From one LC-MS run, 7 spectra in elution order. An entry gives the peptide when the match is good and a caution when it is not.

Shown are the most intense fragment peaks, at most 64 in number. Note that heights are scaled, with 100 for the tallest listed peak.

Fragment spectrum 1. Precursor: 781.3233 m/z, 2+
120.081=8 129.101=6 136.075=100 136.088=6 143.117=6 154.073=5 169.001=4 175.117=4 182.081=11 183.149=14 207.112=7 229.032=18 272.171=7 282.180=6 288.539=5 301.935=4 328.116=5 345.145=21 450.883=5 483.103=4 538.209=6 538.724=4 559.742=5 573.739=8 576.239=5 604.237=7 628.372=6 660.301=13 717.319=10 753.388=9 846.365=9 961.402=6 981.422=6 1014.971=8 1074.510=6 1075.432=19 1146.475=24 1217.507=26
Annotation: [(182.081, "y_1"), (345.145, "y_2"), (604.237, "b_5"), (717.319, "b_6"), (846.365, "b_7"), (1075.432, "b_9"), (1146.475, "b_10"), (573.739, "b_10^2+"), (1217.507, "b_11"), (576.239, "a_5"), (136.075, "immonium Y")]
Peptide matches:
1) SSEYHLEDNAAYY, near certain

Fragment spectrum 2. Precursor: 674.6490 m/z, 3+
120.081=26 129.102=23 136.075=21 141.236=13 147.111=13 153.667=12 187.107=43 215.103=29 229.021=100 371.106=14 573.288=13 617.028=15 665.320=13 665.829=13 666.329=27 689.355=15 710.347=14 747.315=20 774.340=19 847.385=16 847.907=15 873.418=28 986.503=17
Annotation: [(573.288, "y_4"), (710.347, "y_5"), (873.418, "y_6"), (986.503, "y_7"), (847.385, "y_13^2+"), (215.103, "b_2"), (187.107, "a_2"), (120.081, "immonium F"), (136.075, "immonium Y")]
Peptide matches:
1) DVLFGNMEEIYHFHNR picked at isotope +1, very likely

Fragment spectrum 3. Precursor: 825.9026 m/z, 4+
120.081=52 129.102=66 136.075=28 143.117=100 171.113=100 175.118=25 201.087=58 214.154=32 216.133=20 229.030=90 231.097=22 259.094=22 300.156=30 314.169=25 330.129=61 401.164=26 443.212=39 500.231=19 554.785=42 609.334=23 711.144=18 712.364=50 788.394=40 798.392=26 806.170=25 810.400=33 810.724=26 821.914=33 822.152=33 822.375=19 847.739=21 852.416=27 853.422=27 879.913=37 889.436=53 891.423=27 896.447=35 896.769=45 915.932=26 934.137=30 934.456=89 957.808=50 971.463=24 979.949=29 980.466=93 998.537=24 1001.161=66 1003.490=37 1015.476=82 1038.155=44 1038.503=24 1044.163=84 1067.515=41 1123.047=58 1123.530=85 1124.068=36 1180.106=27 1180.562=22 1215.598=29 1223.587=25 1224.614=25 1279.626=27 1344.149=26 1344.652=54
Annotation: [(175.118, "y_1"), (609.334, "y_5"), (852.416, "y_7"), (980.466, "y_8"), (554.785, "y_9^2+"), (1223.587, "y_10"), (712.364, "y_12^2+"), (798.392, "y_14^2+"), (879.913, "y_15^2+"), (979.949, "y_17^2+"), (1015.476, "y_18^2+"), (1123.047, "y_20^2+"), (810.400, "y_22^3+"), (1279.626, "y_23^2+"), (853.422, "y_23^3+"), (1344.149, "y_24^2+"), (896.447, "y_24^3+"), (934.137, "y_25^3+"), (957.808, "y_26^3+"), (1067.515, "y_29^3+"), (171.113, "b_2"), (300.156, "b_3"), (500.231, "b_5"), (1224.614, "b_23^2+"), (971.463, "y_17-NH3^2+"), (1215.598, "b_23-H2O^2+"), (143.117, "a_2"), (201.087, "int. AE"), (216.133, "int. SK"), (231.097, "int. EE-CO"), (259.094, "int. EE"), (314.169, "int. EAI"), (330.129, "int. AEE"), (401.164, "int. AEEA"), (443.212, "int. EEAI"), (136.075, "immonium Y"), (1344.652, "y_24^2+ isotope")]
Peptide matches:
1) VAEEAIEEAISKAEAYGDSLDKQNEASYLR picked at isotope +1, near certain

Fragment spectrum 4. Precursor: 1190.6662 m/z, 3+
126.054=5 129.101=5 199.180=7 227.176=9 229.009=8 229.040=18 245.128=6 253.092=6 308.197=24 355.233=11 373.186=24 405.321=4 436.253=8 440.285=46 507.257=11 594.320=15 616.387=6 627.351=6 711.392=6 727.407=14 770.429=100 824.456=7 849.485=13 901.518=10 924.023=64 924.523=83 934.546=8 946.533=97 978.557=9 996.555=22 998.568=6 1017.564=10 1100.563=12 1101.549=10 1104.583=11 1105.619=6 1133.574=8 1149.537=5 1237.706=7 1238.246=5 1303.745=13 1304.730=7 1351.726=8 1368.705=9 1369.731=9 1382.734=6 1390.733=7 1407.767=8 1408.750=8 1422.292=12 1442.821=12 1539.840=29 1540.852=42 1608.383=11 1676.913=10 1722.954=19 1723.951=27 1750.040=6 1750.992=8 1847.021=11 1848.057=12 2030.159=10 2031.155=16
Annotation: [(440.285, "y_4"), (849.485, "y_8"), (946.533, "y_9"), (1017.564, "y_10"), (1442.821, "y_14"), (1539.840, "y_15"), (770.429, "y_15^2+"), (1847.021, "y_18"), (924.023, "y_18^2+"), (227.176, "b_2"), (355.233, "b_3"), (727.407, "b_6"), (824.456, "b_7"), (1722.954, "b_16"), (2030.159, "b_19"), (129.101, "y_1-H2O"), (901.518, "b_17-H2O^2+"), (1303.745, "b_25-NH3^2+"), (199.180, "a_2"), (245.128, "int. PF"), (308.197, "int. PPL"), (373.186, "int. QPF"), (436.253, "int. PPLQ"), (507.257, "int. PPPSQ"), (594.320, "int. PPLQSA"), (627.351, "int. PPFLAT"), (924.523, "y_18^2+ isotope"), (1540.852, "y_15 isotope"), (1723.951, "b_16 isotope"), (2031.155, "b_19 isotope")]
Peptide matches:
1) LLQPFQPGSKPPFLATPPLPPLQSAPPPSQPPVK picked at isotope +1, toss-up
2) LLQPFQPGSKPPFLATPPLPPLQ(+0.98)SAPPPSQPPVK, long shot

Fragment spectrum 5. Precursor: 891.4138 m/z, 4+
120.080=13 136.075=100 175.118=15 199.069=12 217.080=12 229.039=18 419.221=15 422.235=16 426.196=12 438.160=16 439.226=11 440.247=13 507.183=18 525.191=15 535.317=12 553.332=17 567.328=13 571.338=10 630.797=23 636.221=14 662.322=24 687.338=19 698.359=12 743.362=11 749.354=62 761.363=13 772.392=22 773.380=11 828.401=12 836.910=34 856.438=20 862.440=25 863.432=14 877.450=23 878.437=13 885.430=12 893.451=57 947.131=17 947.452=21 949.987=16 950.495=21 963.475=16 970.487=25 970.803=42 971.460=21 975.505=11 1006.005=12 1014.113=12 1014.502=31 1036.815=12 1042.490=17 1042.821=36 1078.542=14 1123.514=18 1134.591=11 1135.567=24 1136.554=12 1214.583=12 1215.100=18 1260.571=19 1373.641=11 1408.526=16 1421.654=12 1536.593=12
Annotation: [(175.118, "y_1"), (567.328, "y_5"), (698.359, "y_6"), (963.475, "y_8"), (1123.514, "y_9"), (1260.571, "y_10"), (630.797, "y_10^2+"), (1373.641, "y_11"), (687.338, "y_11^2+"), (772.392, "y_13^2+"), (836.910, "y_14^2+"), (893.451, "y_15^2+"), (949.987, "y_16^2+"), (1134.591, "y_19^2+"), (1214.583, "y_20^2+"), (970.487, "y_25^3+"), (525.191, "b_4"), (1408.526, "b_12"), (1536.593, "b_13"), (828.401, "y_14-NH3^2+"), (438.160, "b_3-H2O"), (507.183, "b_4-H2O"), (636.221, "b_5-H2O"), (136.075, "immonium Y"), (950.495, "y_16^2+ isotope")]
Peptide matches:
1) EYYS(-18.01)EADASHC(+57.02)IQQILEAVLHC(+57.02)HQMGVVHR, toss-up
2) E(-18.01)YYSEADASHC(+57.02)IQQILEAVLHC(+57.02)HQMGVVHR, long shot
3) EYYSE(-18.01)ADASHC(+57.02)IQQILEAVLHC(+57.02)HQMGVVHR, long shot

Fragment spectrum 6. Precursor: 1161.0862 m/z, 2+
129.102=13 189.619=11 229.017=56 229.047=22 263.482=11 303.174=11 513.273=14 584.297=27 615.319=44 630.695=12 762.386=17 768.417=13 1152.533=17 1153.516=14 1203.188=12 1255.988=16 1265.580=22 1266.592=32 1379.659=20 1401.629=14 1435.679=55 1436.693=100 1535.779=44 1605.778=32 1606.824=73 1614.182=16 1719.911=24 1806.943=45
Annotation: none
Peptide matches: none found

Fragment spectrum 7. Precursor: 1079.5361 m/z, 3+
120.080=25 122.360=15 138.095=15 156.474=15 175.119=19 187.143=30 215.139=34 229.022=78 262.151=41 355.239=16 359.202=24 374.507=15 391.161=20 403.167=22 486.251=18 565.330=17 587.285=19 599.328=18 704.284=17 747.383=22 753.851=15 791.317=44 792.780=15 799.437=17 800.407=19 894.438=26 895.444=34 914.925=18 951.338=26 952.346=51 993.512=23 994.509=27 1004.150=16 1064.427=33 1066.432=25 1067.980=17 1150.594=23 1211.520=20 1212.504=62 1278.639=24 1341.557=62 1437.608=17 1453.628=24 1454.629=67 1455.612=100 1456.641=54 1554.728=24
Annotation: [(175.119, "y_1"), (262.151, "y_2"), (359.202, "y_3"), (747.383, "y_6"), (894.438, "y_7"), (993.512, "y_8"), (1278.639, "y_11"), (403.167, "b_3"), (120.080, "immonium F"), (994.509, "y_8 isotope")]
Peptide matches:
1) C(+57.02)ELIN(+0.98)GIEDESVALTLSLEGVVFPYQPSR, very likely

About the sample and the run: Organism of origin: Homo sapiens. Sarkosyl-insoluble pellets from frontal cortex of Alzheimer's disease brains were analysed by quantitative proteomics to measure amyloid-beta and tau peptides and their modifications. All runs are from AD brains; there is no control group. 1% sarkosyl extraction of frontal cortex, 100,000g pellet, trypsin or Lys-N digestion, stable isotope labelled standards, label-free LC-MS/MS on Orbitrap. Enzymatic digestion was performed using trypsin. Fragmentation was carried out by HCD, with Orbitrap Eclipse as the instrument.